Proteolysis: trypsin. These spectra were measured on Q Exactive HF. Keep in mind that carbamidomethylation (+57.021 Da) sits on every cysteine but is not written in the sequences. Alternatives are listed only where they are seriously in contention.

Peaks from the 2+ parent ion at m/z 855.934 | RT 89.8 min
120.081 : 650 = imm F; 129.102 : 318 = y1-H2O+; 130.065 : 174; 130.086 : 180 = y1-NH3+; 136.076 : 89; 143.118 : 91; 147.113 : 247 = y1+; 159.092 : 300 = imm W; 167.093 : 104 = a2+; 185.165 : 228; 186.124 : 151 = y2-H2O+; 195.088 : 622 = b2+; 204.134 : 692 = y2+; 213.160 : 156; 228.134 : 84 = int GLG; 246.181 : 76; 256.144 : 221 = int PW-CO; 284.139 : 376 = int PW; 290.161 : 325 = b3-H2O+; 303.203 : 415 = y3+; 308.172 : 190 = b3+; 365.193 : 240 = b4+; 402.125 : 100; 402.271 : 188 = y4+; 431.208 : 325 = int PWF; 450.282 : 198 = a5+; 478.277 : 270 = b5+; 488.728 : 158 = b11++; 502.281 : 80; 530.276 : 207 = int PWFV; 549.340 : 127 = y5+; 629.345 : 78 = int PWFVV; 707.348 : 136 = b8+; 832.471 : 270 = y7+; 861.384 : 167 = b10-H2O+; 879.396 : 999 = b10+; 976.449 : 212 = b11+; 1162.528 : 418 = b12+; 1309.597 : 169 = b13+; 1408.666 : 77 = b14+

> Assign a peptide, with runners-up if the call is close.
  HGLGIGGDGDPWFVVGK (prob. 0.99)

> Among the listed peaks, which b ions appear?
b2, b3, b4, b5, b8, b10, b11, b12, b13 and b14.